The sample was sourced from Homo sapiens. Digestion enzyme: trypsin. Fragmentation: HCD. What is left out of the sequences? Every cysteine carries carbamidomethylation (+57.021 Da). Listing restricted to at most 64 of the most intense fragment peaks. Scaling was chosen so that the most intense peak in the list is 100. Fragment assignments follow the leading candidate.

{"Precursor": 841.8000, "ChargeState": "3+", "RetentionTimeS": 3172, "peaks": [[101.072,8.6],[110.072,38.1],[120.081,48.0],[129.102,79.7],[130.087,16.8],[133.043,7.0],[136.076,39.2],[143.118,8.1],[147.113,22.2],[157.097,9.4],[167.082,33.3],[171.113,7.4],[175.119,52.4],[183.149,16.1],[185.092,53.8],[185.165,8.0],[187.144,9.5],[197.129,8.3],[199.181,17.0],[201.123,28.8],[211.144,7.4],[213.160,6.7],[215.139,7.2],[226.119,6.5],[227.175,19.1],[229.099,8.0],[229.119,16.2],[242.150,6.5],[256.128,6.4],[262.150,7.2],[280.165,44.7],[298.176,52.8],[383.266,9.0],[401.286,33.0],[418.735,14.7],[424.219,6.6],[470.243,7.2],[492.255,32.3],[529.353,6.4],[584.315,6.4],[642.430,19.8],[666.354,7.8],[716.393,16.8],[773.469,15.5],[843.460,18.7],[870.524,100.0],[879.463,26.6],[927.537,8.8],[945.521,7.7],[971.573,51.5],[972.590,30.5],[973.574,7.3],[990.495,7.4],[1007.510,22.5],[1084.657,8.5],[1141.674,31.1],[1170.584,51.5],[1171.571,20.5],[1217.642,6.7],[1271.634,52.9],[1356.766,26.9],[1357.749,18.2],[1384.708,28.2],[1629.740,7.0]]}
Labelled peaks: y(7) 870.524 | y(1) 175.119 | y(8) 971.573 | H immonium 110.072 | y(3) 401.286 | b(9)(2+) 492.255 | y(10) 1141.674 | y(13) 1356.766 | y(5) 642.430 | y(6) 773.469 | b(8)(2+) 418.735 | Q immonium 101.072 | y(9) 1084.657 | b(6) 666.354 | int(PMLQ) 470.243 | int(IAG) 242.150 | y(4) 529.353 | b(11)(2+) 584.315
Candidate peptides:
  KTLADHLGM(+15.99)IAGGTGITPMLQLIR 99%
Modifications: oxidation on M9 | Chemical formula: C110H191N31O32S2 | Precursor error: +2.7 ppm | Intensity explained: 33% | Bonds covered: 13 of 23 | Species: Homo sapiens | Neutral mass: 2522.378 Da | Residues the ladder does not order: K1-H6, L7-G8, I10-A11, G12-T14